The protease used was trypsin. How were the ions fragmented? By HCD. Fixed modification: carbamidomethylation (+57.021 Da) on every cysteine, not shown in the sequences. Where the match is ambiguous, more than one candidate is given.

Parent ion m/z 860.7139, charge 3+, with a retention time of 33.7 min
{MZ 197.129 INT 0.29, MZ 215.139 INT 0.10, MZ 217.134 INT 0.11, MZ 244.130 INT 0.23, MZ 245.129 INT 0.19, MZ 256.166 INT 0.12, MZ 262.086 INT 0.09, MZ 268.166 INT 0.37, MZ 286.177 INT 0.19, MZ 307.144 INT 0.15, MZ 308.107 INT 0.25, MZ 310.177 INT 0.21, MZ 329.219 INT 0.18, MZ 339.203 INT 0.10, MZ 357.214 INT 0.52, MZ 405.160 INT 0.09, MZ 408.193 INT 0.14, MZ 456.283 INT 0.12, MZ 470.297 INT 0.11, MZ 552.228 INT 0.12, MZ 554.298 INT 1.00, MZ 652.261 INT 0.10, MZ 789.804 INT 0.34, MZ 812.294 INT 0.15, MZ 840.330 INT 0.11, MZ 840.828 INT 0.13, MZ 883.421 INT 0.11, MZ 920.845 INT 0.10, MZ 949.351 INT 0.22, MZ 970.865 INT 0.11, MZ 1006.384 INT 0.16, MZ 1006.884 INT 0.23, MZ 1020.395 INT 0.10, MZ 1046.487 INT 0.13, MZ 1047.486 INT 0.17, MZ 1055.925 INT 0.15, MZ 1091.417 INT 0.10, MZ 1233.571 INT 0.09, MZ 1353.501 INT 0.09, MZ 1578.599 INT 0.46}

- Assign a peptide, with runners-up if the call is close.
  LTAAIVATCTPECTAAHCTDECK (confident, 99%)

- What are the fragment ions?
  307.144 y2, 652.261 y5, 812.294 y6, 949.351 y7, 1020.395 y8, 1091.417 y9, 1578.599 y13, 789.804 y13²⁺, 840.330 y14²⁺, 970.865 y16²⁺, 1006.384 y17²⁺, 1055.925 y18²⁺, 215.139 b2, 286.177 b3, 357.214 b4, 470.297 b5, 197.129 b2-H2O, 268.166 b3-H2O, 339.203 b4-H2O, 329.219 a4, 244.130 TAA internal, 256.166 AAI internal, 262.086 TC internal, 840.828 y14²⁺ iso1, 1006.884 y17²⁺ iso1